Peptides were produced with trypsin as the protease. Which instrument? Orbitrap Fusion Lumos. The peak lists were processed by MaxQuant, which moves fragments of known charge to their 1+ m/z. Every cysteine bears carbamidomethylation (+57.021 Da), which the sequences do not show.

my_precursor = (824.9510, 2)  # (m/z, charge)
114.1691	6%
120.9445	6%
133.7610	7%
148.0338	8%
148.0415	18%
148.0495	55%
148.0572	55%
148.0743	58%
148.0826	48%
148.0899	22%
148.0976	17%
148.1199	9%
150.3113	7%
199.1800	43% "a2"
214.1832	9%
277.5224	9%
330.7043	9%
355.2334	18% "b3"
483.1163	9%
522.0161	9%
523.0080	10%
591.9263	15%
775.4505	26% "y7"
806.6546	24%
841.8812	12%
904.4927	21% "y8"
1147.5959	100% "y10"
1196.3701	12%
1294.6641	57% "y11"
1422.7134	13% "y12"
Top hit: LIQFGWETITEALK
Match confidence: high, 90%
Not ruled out: none in contention
Calculated mass: 1647.8872 Da
Precursor error: +0.1 ppm
Intensity explained: 39%
Backbone bonds with an ion: 5 of 13
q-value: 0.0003
Measured neutral mass: 1647.887 Da